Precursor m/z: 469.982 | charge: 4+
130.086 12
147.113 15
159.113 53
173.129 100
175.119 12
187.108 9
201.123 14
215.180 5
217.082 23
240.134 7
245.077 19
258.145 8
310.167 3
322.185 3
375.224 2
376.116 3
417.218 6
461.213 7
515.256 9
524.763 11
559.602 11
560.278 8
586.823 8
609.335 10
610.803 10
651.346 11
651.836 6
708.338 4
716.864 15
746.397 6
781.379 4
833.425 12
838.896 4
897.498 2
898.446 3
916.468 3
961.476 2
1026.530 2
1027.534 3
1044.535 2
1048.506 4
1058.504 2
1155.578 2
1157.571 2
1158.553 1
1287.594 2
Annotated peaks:
147.113: y1
375.224: y3
1044.535: y8
586.823: y9²⁺
651.346: y10²⁺
716.864: y11²⁺
781.379: y12²⁺
838.896: y13²⁺
559.602: y13³⁺
201.123: b2
130.086: y1-NH3
258.145: y2-H2O
1026.530: y8-H2O
173.129: a2
217.082: int. DE-CO
245.077: int. DE
376.116: int. DEM
1027.534: y8-H2O+i
Candidate: SLDEMEKQQREQVEK (confident, 99%)
Molecular formula: C76H129N23O30S | Bond coverage: 8 of 14 | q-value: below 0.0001 | Protein: Splicing factor, proline- and glutamine-rich (Sfpq, Q8VIJ6) | Protein positions: 488-502 | Organism: Mus musculus | Measured neutral mass: 1875.899 Da

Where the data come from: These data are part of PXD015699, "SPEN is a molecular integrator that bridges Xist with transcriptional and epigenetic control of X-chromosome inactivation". The sample under study is from Mus musculus. The study asks how the Xist-binding protein SPEN mediates gene silencing during X-chromosome loss of activity in mouse embryos and embryonic stem cells. Proteomics after GFP-trap pull-down from nuclear extracts was used to identify protein partners of SPEN's SPOC domain. Sample details: material: nuclear extract; extract: GFP-trap immunoprecipitate. Proteins were cut into peptides with trypsin. Mass spectrometer Q Exactive HF-X, fragmentation HCD.